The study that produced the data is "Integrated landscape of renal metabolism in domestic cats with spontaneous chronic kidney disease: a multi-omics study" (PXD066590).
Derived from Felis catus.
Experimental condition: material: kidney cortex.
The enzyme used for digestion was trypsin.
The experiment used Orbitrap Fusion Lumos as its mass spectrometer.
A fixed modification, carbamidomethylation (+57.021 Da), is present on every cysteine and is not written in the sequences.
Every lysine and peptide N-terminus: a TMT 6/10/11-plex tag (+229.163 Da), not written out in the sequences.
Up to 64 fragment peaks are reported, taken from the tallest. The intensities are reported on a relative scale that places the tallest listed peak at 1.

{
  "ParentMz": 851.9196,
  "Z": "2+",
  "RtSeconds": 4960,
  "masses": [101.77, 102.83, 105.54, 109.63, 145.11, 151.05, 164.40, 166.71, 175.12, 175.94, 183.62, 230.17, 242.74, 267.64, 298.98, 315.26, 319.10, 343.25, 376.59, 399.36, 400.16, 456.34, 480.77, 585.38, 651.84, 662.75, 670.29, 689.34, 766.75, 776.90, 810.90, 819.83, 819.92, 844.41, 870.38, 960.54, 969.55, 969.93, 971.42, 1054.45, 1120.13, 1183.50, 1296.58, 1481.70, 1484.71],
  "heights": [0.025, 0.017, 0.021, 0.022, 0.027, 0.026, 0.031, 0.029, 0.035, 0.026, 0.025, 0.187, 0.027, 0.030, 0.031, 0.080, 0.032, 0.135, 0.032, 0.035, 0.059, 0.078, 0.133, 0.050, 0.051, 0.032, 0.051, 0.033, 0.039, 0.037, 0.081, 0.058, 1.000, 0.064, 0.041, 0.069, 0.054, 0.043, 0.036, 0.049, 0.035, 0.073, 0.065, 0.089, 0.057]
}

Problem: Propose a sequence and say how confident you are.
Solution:
1) LIEM[Oxidation]TAEYACTR (confidence 0.99)

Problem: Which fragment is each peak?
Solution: 175.12 = y1+; 230.17 = intact tag; 315.26 = a1+; 343.25 = b1+; 456.34 = b2+; 585.38 = b3+; 670.29 = y5+; 819.92 = parent-CH4SO++; 870.38 = y7+; 969.55 = b7-CH4SO+; 971.42 = y8+; 1054.45 = y9-CH4SO+; 1183.50 = y10-CH4SO+; 1296.58 = y11-CH4SO+

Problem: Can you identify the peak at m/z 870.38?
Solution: Ion: y7+. m/z: 870.38. Corresponds to the last 7 residues (AEYACTR), charge 1+.

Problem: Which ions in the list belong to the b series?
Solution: b1, b2 and b3.

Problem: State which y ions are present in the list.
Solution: y1, y5, y7 and y8.